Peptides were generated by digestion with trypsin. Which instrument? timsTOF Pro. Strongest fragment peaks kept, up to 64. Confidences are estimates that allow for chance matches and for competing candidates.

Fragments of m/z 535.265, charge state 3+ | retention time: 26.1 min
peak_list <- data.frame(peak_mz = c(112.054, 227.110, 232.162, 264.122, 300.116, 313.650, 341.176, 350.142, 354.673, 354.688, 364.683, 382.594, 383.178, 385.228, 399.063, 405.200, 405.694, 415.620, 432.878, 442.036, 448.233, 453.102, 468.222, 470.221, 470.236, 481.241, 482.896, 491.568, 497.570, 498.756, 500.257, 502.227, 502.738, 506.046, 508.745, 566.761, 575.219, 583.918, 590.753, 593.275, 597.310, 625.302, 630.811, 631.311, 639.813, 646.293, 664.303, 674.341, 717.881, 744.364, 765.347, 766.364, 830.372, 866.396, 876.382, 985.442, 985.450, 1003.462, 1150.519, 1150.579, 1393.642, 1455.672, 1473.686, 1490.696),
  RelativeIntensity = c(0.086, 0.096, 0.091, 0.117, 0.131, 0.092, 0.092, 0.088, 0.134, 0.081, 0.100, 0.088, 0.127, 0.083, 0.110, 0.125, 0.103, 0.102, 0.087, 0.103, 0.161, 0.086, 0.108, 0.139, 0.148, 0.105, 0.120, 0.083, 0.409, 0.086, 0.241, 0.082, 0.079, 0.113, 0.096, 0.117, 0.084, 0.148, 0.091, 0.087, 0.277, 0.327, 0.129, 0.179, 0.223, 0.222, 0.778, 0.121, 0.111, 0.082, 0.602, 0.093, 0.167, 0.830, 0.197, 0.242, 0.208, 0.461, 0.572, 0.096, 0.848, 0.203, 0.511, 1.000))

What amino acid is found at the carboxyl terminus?
Arginine, R.

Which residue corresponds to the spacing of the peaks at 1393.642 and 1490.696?
Delta = 97.054; match: proline (P) (residue mass 97.053).

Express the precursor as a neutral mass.
With 1.00728 as the proton mass, (m/z − 1.00728) × 3 = 1602.773 Da.

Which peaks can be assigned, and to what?
448.233: y3, 664.303: y5, 765.347: y6, 383.178: y6^2+, 866.396: y7, 1003.462: y8, 502.227: y8^2+, 1150.519: y9, 639.813: y10^2+, 1393.642: y11, 1490.696: y12, 497.570: y12^3+, 646.293: y5-H2O, 985.450: y8-H2O, 566.761: y9-H2O^2+, 630.811: y10-H2O^2+, 625.302: internal PDKFH, 631.311: y10-H2O^2+ isotope

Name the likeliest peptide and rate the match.
  LPDKFHTTESIC[Carbamidomethyl]R | confident, 99%